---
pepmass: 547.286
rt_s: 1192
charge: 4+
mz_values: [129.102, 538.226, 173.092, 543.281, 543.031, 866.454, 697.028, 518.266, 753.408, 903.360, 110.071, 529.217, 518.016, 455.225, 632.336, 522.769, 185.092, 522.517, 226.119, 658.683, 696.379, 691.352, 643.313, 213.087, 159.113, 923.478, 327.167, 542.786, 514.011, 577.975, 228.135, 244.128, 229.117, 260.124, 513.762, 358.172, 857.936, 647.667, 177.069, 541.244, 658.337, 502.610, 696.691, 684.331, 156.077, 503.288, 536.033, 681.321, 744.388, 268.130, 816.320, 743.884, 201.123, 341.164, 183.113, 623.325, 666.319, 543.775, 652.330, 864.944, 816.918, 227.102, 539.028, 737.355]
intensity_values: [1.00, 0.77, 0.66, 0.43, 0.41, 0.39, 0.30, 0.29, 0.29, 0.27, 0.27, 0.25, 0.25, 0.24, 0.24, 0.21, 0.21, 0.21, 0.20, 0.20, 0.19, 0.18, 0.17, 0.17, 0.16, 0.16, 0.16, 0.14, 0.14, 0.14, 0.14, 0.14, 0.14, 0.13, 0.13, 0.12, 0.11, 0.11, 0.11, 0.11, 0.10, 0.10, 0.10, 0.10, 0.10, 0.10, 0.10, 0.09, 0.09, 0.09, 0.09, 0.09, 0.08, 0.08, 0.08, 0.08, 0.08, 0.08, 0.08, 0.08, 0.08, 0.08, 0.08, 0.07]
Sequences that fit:
1) PDKNPENKEEAERKFKQV [99%]
PTMs: none
Chemical formula: C94H152N28O32
Cleavages seen: 7 of 17
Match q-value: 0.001
Protein: DnaJ homolog subfamily B member 6 (DNAJB6, O75190)
Position in protein: 32-49
Observed mass: 2185.115 Da
Assigned peaks:
185.092: a2
213.087: b2
228.135: y2-18
229.117: y2-17
268.130: b5-17(2+)
341.164: b6(2+)
358.172: internal DKN
455.225: b4
502.610: y12(3+)
542.786: precursor-18(4+)
543.031: precursor-17(4+)
543.281: precursor-17(4+) M+1
577.975: y14(3+)
632.336: y10(2+)
647.667: b16(3+)
658.683: y16(3+)
681.321: b6
697.028: y17(3+)
753.408: y12(2+)
857.936: y14-17(2+)
866.454: y14(2+)
923.478: y15(2+)

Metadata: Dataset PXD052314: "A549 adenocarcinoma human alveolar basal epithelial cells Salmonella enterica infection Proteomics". Species listed for the study: Escherichia coli and Homo sapiens. The sample: strain: A549; material: cells. Proteolytic digestion was not part of the sample preparation. Setup: Orbitrap Exploris 480, HCD.